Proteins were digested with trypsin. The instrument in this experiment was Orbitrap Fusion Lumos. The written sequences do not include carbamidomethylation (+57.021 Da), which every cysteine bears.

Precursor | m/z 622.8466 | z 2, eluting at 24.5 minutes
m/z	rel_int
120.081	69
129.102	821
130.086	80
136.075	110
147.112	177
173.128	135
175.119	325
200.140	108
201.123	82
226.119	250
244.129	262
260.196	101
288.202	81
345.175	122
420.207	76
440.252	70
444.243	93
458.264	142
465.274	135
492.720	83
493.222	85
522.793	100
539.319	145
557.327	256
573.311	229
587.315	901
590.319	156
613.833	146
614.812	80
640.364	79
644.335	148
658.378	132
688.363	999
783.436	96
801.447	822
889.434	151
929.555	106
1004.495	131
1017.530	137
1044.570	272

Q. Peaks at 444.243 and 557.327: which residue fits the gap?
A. Measured gap 113.084 versus residue mass 113.084: a match to leucine or isoleucine (L/I).

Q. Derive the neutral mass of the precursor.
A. The expression (m/z − 1.00728) × 2 evaluates to 1243.679 Da.

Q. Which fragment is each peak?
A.
m/z 175.119: y1
m/z 587.315: y5
m/z 688.363: y6
m/z 801.447: y7
m/z 465.274: y8(2+)
m/z 1044.570: y9
m/z 522.793: y9(2+)
m/z 573.311: y10(2+)
m/z 201.123: b2
m/z 444.243: b4
m/z 557.327: b5
m/z 658.378: b6
m/z 783.436: y7-H2O
m/z 539.319: b5-H2O
m/z 640.364: b6-H2O
m/z 173.128: a2
m/z 244.129: int. DK
m/z 345.175: int. TDK
m/z 458.264: int. TDKL

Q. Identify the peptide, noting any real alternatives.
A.
1. VTDKLTPVTDR | confident, 99%

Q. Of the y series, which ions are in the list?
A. y1, y5, y6, y7, y8, y9 and y10.